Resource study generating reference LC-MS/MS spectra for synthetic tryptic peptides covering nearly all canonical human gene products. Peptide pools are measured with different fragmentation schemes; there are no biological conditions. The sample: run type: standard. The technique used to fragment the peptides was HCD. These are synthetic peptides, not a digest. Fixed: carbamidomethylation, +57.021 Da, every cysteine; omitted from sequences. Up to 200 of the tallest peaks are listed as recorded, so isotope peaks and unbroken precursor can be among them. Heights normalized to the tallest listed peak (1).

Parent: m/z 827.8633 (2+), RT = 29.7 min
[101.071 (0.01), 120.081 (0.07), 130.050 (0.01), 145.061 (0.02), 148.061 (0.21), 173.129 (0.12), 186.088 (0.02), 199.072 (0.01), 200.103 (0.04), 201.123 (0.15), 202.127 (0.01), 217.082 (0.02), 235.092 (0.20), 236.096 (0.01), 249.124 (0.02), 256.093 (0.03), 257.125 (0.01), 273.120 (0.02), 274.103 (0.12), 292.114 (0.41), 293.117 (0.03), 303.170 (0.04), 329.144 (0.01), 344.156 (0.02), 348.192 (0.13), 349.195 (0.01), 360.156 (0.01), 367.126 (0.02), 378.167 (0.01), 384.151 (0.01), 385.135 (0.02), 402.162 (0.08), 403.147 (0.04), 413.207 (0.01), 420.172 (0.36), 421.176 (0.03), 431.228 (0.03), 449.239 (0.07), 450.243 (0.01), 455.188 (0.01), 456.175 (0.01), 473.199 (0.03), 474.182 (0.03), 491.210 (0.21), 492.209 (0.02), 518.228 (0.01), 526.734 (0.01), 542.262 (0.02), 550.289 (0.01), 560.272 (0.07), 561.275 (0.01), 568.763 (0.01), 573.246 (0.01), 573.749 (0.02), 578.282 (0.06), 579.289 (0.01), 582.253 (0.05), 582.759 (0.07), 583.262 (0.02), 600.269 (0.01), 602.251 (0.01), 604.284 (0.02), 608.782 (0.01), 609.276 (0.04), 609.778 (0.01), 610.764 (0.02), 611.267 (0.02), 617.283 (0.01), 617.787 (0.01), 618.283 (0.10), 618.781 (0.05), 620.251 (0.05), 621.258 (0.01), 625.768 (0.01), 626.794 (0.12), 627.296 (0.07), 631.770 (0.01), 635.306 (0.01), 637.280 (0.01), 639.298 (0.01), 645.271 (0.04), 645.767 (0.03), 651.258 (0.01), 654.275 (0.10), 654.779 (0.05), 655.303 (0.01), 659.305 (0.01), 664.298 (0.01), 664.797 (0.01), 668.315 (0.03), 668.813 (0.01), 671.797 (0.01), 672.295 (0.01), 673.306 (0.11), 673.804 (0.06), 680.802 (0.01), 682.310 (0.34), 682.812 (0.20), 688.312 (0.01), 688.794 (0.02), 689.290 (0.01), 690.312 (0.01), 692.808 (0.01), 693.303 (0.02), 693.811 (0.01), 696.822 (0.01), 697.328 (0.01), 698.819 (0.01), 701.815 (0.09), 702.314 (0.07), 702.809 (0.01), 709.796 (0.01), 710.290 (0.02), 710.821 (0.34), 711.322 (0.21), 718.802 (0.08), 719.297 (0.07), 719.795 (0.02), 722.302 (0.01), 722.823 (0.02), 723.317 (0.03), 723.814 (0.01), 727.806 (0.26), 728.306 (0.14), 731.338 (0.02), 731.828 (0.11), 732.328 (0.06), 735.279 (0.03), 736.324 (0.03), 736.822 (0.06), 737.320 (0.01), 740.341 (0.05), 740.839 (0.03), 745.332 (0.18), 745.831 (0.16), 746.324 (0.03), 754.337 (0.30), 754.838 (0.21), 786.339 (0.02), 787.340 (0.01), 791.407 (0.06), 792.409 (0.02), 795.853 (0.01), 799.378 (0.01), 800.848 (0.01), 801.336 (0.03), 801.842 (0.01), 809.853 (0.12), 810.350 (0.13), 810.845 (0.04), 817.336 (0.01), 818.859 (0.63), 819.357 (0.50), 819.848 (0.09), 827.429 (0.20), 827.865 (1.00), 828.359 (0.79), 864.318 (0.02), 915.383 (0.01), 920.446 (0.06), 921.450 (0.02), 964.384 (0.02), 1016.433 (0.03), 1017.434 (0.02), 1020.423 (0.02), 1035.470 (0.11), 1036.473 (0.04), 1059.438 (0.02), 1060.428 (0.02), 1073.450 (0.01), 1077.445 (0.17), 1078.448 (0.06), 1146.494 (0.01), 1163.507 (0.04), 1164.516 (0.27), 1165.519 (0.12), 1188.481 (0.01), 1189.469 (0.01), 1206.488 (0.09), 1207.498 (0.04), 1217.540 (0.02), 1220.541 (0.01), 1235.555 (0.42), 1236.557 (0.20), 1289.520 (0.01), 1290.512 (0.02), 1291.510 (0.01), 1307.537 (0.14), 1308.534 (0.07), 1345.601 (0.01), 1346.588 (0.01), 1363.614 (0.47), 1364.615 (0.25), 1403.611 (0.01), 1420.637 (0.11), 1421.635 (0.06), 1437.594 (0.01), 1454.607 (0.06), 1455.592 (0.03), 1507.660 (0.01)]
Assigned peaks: y1 +E at 148.06; y2 +S at 235.09; y3 +G at 292.11; y4 +Q at 420.17; y5 +A at 491.21; y6 +E at 620.25; y7 +D at 735.28; y8 +E at 864.32; y9 +R at 1020.42; y10 +G at 1077.45; y11 +E at 1206.49; y12 +T at 1307.54; y12++ at 654.28; y13 +F at 1454.61; y13++ at 727.81; b2 +SL at 201.12; b3 +F at 348.19; b4 +T at 449.24; b5 +E at 578.28; b6 +G at 635.31; b7 +R at 791.41; b8 +E at 920.45; b9 +D at 1035.47; b10 +E at 1164.52; b10++ at 582.76; b11 +A at 1235.56; b11++ at 618.28; b12 +Q at 1363.61; b12++ at 682.31; b13 +G at 1420.64; b13++ at 710.82; b14 +S at 1507.66; b14++ at 754.34; y1-H2O at 130.05; y2-H2O at 217.08; y3-H2O at 274.10; y4-H2O at 402.16; y4-NH3 at 403.15; y5-H2O at 473.20; y5-NH3 at 474.18; y10-H2O at 1059.44; y10-NH3 at 1060.43; y11-H2O at 1188.48; y11-NH3 at 1189.47; y12-H2O at 1289.52; y12-NH3 at 1290.51; y12-H2O++ at 645.27; y13-H2O++ at 718.80; b4-H2O at 431.23; b5-H2O at 560.27; b11-H2O at 1217.54; b11-H2O++ at 609.28; b12-H2O at 1345.60; b12-NH3 at 1346.59; b12-H2O++ at 673.31; b13-NH3 at 1403.61; b13-H2O++ at 701.82; b14-H2O++ at 745.33; a2 at 173.13; a5 at 550.29; precursor-H2O++ at 818.86; precursor++ at 827.87; internal-GS at 145.06; internal-QG at 186.09; internal-AQ at 200.10; internal-FT at 249.12; internal-AQG at 257.13; internal-QGS at 273.12; internal-EAQ at 329.14; internal-AQGS at 344.16; internal-FTE-H2O at 360.16; internal-FTE at 378.17; imm(Q) at 101.07; imm(F) at 120.08; b2 iso1 at 202.13; y2 iso1 at 236.10; y3 iso1 at 293.12; b3 iso1 at 349.20; y4 iso1 at 421.18; b4 iso1 at 450.24; y5 iso1 at 492.21; b5-H2O iso1 at 561.28; b5 iso1 at 579.29; b10++ iso1 at 583.26; b11-H2O++ iso1 at 609.78; b11++ iso1 at 618.78; y6 iso1 at 621.26; y12-H2O++ iso1 at 645.77; y12++ iso1 at 654.78; b12-H2O++ iso1 at 673.80; b12++ iso1 at 682.81; b13-H2O++ iso1 at 702.31; b13++ iso1 at 711.32; y13++ iso1 at 728.31; b14-H2O++ iso1 at 745.83; b14++ iso1 at 754.84; b7 iso1 at 792.41; precursor-H2O++ iso1 at 819.36; precursor++ iso1 at 828.36; b8 iso1 at 921.45; b9 iso1 at 1036.47; y10 iso1 at 1078.45; b10 iso1 at 1165.52; y11 iso1 at 1207.50; b11 iso1 at 1236.56; y12-NH3 iso1 at 1291.51; y12 iso1 at 1308.53; b12 iso1 at 1364.62; b13 iso1 at 1421.64
Proposed sequence: SLFTEGREDEAQGSE
Match confidence: almost certain
Modifications: none
Molecular formula: C67H103N19O30
Calculated monoisotopic mass: 1653.7118 Da
Intensity explained: 84%